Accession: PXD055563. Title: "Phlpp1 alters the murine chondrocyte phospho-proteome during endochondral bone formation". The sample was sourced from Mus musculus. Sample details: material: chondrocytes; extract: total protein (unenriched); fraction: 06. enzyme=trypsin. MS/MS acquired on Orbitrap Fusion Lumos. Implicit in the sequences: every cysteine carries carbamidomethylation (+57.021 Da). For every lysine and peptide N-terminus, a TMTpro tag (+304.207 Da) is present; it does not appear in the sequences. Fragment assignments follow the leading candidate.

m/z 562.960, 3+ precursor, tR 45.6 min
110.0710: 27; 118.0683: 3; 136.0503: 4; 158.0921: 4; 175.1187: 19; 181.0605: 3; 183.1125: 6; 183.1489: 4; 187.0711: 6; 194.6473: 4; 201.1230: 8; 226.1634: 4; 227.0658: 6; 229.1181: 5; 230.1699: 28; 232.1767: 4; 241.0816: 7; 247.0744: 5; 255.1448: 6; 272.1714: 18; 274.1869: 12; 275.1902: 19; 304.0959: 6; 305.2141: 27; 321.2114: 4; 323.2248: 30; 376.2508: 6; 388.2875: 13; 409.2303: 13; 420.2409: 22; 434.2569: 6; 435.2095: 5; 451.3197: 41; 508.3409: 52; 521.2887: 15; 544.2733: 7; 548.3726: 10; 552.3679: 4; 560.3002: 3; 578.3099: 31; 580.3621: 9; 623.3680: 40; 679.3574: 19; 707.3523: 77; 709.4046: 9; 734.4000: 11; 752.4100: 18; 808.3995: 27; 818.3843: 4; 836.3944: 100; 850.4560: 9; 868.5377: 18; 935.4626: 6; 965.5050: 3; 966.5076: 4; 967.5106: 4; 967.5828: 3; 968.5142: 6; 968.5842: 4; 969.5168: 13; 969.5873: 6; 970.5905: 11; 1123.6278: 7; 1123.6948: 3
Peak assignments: 451.3197 = y1+, 226.1634 = y1++, 508.3409 = y2+, 623.3680 = y3+, 752.4100 = y4+, 420.2409 = b1+, 521.2887 = b2+, 578.3099 = b3+, 707.3523 = b4+, 836.3944 = b5+, 935.4626 = b6+, 734.4000 = y4-H2O+, 560.3002 = b3-H2O+, 818.3843 = b5-H2O+, 679.3574 = a4+, 808.3995 = a5+, 187.0711 = GE internal, 201.1230 = EV-CO internal, 229.1181 = EV internal, 305.2141 = tag ion
Sequence: DTGEEVEDGK - 99%
Modifications: only the fixed ones | Calculated mass: 1685.8605 Da | Share of listed intensity explained: 57% | Backbone bonds with an ion: 9 of 9 | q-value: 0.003 | Source protein: High mobility group nucleosome-binding domain-containing protein 5 (Hmgn5, Q9JL35) | Residues: 143-152 | Organism: Mus musculus | Precursor neutral mass: 1685.858 Da | Order taken from the database: none